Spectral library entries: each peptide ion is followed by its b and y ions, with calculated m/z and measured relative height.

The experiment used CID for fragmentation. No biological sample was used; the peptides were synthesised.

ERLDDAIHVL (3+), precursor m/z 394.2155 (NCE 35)
(132.102,21) y1
(231.170,3) y2
(241.160,6) y4(2+)
(257.635,1) b4(2+)
(276.679,17) y5(2+)
(286.151,2) b2
(315.148,5) b5(2+)
(334.192,11) y6(2+)
(350.667,25) b6(2+)
(368.229,41) y3
(448.248,2) y8(2+)
(475.738,3) b8(2+)
(481.313,100) y4
(514.262,3) b4
(525.272,20) b9(2+)
(526.298,4) y9(2+)
(552.350,14) y5
(629.289,6) b5
(667.377,3) y6
(700.326,2) b6

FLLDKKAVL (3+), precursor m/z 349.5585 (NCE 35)
(132.102,8) y1
(261.160,23) b2
(279.702,40) y5(2+)
(337.216,4) y6(2+)
(374.244,2) b3
(393.758,100) y7(2+)
(430.302,2) y4
(450.300,71) y8(2+)
(458.287,9) b8(2+)
(489.271,17) b4
(558.397,2) y5
(673.424,1) y6

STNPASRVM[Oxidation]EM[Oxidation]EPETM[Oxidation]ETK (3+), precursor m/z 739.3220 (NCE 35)
(248.160,1) y2
(377.203,2) y3
(426.194,10) y7(2+)
(471.220,2) b5
(480.732,2) b9(2+)
(490.716,1) y8(2+)
(524.238,2) y4
(545.253,1) b10(2+)
(558.252,2) b6
(564.233,3) y9(2+)
(618.771,3) b11(2+)
(625.286,5) y5
(628.755,2) y10(2+)
(683.292,16) b12(2+)
(702.272,5) y11(2+)
(714.353,4) b7
(731.819,8) b13(2+)
(754.329,1) y6
(796.340,2) b14(2+)
(813.421,3) b8
(829.857,2) y13(2+)
(851.382,27) y7
(873.373,8) y14(2+)
(908.892,7) y15(2+)
(920.382,1) b16(2+)
(957.418,100) y16(2+)
(960.457,2) b9
(980.424,4) y8
(984.903,3) b17(2+)
(1014.440,26) y17(2+)
(1035.427,3) b18(2+)
(1089.499,2) b10
(1127.459,1) y9
(1256.502,1) y10
(1365.577,2) b12

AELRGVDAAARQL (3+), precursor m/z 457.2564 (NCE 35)
(201.087,8) b2
(244.153,3) y4(2+)
(279.672,16) y5(2+)
(314.171,6) b3
(315.190,17) y6(2+)
(371.198,22) b7(2+)
(372.704,8) y7(2+)
(406.717,45) b8(2+)
(416.262,23) y3
(422.238,2) y8(2+)
(442.235,80) b9(2+)
(450.749,3) y9(2+)
(470.272,8) b4
(477.754,8) b10(2+)
(487.299,100) y4
(527.294,5) b5
(528.799,3) y10(2+)
(555.804,6) b11(2+)
(558.336,41) y5
(585.341,47) y11(2+)
(619.834,53) b12(2+)
(626.362,14) b6
(629.373,12) y6
(649.862,5) y12(2+)
(741.389,12) b7
(744.400,9) y7
(812.426,14) b8
(883.463,3) b9

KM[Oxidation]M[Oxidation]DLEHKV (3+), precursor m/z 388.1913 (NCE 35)
(192.124,11) y3(2+)
(246.181,11) y2
(256.645,5) y4(2+)
(269.604,5) b4(2+)
(313.187,100) y5(2+)
(326.146,2) b5(2+)
(370.701,11) y6(2+)
(444.218,2) y7(2+)
(459.196,9) b7(2+)
(512.283,25) y4
(517.736,18) y8(2+)
(523.244,36) b8(2+)
(538.200,55) b4
(651.284,5) b5
(780.327,2) b6

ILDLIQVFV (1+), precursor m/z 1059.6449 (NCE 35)
(342.202,4) b3
(455.286,4) b4
(492.282,6) y4
(568.370,10) b5
(696.429,15) b6
(795.497,88) b7
(942.566,100) b8
(946.561,2) y8

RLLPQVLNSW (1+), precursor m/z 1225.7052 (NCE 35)
(383.277,22) b3
(480.329,8) b4
(608.388,37) b5
(618.325,3) y5
(707.456,18) b6
(746.383,2) y6
(820.540,57) b7
(843.436,54) y7
(934.583,80) b8
(956.520,36) y8
(1021.615,100) b9

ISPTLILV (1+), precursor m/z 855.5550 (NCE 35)
(399.224,2) b4
(512.308,21) b5
(625.392,95) b6
(655.439,29) y6
(738.476,100) b7

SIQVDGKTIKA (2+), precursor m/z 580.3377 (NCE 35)
(201.123,20) b2
(218.150,15) y2
(309.203,3) y6(2+)
(329.182,36) b3
(331.234,3) y3
(415.224,3) b8(2+)
(428.250,16) b4
(432.282,13) y4
(471.766,61) b9(2+)
(480.280,79) y9(2+)
(535.814,100) b10(2+)
(543.277,33) b5
(560.377,10) y5
(617.398,33) y6
(732.425,59) y7
(831.493,36) y8
(942.525,28) b9
(959.552,25) y9